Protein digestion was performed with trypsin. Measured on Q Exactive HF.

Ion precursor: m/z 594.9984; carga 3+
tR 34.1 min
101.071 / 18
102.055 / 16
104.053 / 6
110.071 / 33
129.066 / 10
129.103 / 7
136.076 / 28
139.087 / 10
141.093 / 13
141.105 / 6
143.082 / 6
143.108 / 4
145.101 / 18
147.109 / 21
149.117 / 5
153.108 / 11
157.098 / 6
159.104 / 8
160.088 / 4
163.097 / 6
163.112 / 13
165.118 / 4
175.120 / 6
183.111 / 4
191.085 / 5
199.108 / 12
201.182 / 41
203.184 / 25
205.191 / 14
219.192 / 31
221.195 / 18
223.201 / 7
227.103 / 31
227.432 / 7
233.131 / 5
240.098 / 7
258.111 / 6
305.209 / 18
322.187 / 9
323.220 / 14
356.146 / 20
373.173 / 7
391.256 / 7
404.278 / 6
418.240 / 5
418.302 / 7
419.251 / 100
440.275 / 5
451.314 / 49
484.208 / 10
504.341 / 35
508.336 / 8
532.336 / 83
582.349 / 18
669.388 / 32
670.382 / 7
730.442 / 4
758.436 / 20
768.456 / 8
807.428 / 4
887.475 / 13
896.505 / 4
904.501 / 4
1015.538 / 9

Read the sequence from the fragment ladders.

The precursor sits at m/z 594.9984 with charge 3+, so the neutral mass is 1781.973 Da.

y series, reading in from the C-terminus, initial value water plus a proton (19.018):
y1 451.314: +432.296 = K(+304.21)
y2 582.349: +131.035 = M
y3 669.388: +87.039 = S
y4 768.456: +99.068 = V
y5 896.505: +128.049 = Q
Step from the final y ion to the whole peptide (MH+): 886.48 = residues not identified by this step

For the b series, read from the N-terminus and start from a proton (1.007):
b1 419.251: +418.244 = N with the terminal +304.21
b2 532.336: +113.085 = L/I
b4 758.436: +226.100 = a gap that fits E + P (order open)
b5 887.475: +129.039 = E
b6 1015.538: +128.063 = Q

Together the steps give (+304.21)-NL{226.100}EQVSMK(+304.21), with each open stretch written as its mass. Read L as L or I.

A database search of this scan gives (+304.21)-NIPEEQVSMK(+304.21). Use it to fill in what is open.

PE accounts for the 226.100 gap (calc. 226.095).
The peptide's calculated mass is 1781.981 Da.

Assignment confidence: 99%
Annotated peaks:
- y1, 451.314
- y2, 582.349
- y3, 669.388
- y4, 768.456
- y5, 896.505
- b1, 419.251
- b2, 532.336
- b4, 758.436
- b5, 887.475
- b6, 1015.538
- a1, 391.256
- a2, 504.341
- internal PEE, 356.146
- immonium Q, 101.071
- immonium E, 102.055
- immonium M, 104.053
- intact tag, 305.209